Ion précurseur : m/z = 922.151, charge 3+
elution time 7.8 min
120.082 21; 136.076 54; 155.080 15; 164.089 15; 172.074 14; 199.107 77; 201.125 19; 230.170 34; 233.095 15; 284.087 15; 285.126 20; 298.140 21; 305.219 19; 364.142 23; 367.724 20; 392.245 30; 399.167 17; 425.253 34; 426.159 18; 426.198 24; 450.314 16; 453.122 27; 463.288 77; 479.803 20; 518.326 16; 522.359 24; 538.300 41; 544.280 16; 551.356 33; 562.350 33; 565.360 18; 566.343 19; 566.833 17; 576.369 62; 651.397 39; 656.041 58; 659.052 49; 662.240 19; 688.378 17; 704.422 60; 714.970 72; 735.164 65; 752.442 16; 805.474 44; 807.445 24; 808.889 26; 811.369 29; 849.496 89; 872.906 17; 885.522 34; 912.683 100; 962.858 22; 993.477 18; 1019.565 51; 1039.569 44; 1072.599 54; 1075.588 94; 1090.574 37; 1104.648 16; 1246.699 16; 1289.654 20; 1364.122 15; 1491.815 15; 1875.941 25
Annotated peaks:
ion	m/z
y(2)	522.36
y(3)	651.40
y(4)	752.44
y(5)	849.50
y(5)++	425.25
y(7)	1075.59
y(7)++	538.30
b(1)	392.25
b(2)	463.29
b(3)	576.37
b(4)	704.42
b(5)	805.47
b(7)	1019.57
b(9)	1246.70
y(4)-H2O++	367.72
internal APE	298.14
Plausible peptides:
* (+304.21)-SALQTVDLNEGDAAPEPTEAK(+304.21) (99%)
Molecular formula: C106[13C]14H196N26[15N]4O43
Calculated monoisotopic mass: 2763.4424 Da
Matched intensity: 34%
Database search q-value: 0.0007
Protein: Breast carcinoma-amplified sequence 1 (BCAS1, O75363)
Residues: 411-431
Cleavage: one end was not made by the enzyme
Order not fixed by the main ion series: V6-D7, L8-N9, E10-A14, P15-E16, A20-K21

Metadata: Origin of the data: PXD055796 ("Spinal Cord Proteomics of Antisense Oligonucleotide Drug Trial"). The analysed material came from Homo sapiens. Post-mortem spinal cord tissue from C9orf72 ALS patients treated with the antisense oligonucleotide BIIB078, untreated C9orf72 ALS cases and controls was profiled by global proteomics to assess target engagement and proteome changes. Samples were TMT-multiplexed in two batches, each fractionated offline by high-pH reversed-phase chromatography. Experimental condition: run type: fraction series; material: spinal cord tissue; extract: high-pH reversed-phase peptide fraction; fraction: 49. Protease for the digest: trypsin. MS instrument: Orbitrap Astral | fragmentation: HCD.